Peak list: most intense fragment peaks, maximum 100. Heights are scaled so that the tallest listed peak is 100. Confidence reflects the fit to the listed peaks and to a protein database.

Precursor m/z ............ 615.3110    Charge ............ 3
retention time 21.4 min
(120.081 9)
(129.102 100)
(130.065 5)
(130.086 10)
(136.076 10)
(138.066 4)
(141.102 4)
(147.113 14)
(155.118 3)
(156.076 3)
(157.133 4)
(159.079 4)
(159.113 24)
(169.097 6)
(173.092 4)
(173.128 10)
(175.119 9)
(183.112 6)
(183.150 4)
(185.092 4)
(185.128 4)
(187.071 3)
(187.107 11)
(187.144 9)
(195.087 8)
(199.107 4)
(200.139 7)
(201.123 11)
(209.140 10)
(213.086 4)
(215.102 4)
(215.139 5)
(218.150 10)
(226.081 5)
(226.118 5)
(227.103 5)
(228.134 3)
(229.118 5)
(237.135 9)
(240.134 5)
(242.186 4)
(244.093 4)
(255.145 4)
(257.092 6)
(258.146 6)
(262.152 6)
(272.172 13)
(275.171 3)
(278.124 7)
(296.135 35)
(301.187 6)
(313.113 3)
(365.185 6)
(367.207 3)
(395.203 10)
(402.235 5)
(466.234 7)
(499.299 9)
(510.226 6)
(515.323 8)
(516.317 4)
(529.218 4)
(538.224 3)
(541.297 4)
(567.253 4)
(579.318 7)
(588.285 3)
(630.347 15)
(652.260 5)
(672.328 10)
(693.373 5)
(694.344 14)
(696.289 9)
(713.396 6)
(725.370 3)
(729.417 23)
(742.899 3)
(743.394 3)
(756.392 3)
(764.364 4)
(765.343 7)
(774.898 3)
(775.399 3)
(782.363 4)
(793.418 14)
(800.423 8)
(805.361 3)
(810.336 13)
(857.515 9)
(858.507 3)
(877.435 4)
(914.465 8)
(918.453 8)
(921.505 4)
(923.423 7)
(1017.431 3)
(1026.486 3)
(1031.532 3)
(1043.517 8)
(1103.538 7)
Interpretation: TGHVDGENLKVDLTM[Oxidation]AK, probability 99%
PTMs: oxidation on M15
Formula: C77H130N22O28S
Monoisotopic mass: 1842.9146 Da
Precursor error: -1.8 ppm
Explained intensity: 47%
Neutral mass: 1842.911 Da
Order not shown by the fragments: T1-G2
Ion assignments:
129.102: y1-H2O
296.135: b3
729.417: y7-CH4SO
630.347: y6-CH4SO
793.418: y7
147.113: y1
694.344: y6
810.336: b8
201.123: y2-NH3
130.086: y1-NH3
395.203: b4
218.150: y2
696.289: b7
579.318: y5
278.124: b3-H2O
923.423: b9
200.139: y2-H2O
466.234: y4
510.226: b5
365.185: y3
301.187: y3-CH4SO
402.235: y4-CH4SO
921.505: y8
159.079: b2
567.253: b6
775.399: y7-H2O
367.207: a4
774.898: y14(2+)
742.899: y14-CH4SO(2+)
725.370: y13(2+)

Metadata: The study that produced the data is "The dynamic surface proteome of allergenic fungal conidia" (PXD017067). Conditions of this sample: organism: Alternaria alternata; material: resting conidia. The peptides come from proteins digested with trypsin. Measured on Q Exactive.